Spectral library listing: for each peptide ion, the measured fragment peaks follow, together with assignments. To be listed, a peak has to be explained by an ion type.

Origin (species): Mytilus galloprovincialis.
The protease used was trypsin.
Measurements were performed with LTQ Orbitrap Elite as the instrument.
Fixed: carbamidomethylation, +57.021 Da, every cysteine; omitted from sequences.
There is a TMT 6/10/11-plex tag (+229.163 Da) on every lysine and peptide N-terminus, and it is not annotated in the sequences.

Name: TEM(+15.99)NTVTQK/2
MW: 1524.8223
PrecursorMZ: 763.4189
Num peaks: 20
230.170 100 whole tag
303.222 19 a1
331.218 18 b1
376.276 33 y1
432.265 27 a2
460.260 27 b2
487.305 5 y2-NH3
504.334 21 y2
543.297 10 b3-CH4SO
605.381 49 y3
657.339 18 b4-CH4SO
704.451 16 y4
721.338 4 b4
758.387 26 b5-CH4SO
822.382 5 b5
857.454 23 b6-CH4SO
919.540 12 y6
958.502 10 b7-CH4SO
1002.573 9 y7-CH4SO
1131.614 7 y8-CH4SO
Certainty: very strong, 99%

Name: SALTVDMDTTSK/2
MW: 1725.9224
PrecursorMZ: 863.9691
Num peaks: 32
230.170 100 whole tag
286.177 2 int. ALT
289.207 17 a1
316.150 4 int. TVD
317.202 41 b1
360.245 28 a2
362.102 3 int. DMD
370.229 4 b2-H2O
376.276 21 y1
388.240 59 b2
463.308 17 y2
473.329 19 a3
501.324 45 b3
564.355 15 y3
574.376 8 a4
584.360 12 b4-H2O
602.371 42 b4
665.403 27 y4
673.447 4 a5
683.430 4 b5-H2O
701.439 6 b5
780.431 10 y5
816.467 39 b6
893.456 2 y6-H2O
911.472 18 y6
947.500 2 b7
1026.498 10 y7
1062.532 19 b8
1125.568 5 y8
1163.573 4 b9
1226.617 6 y9
1339.686 3 y10
Certainty: very strong, 99%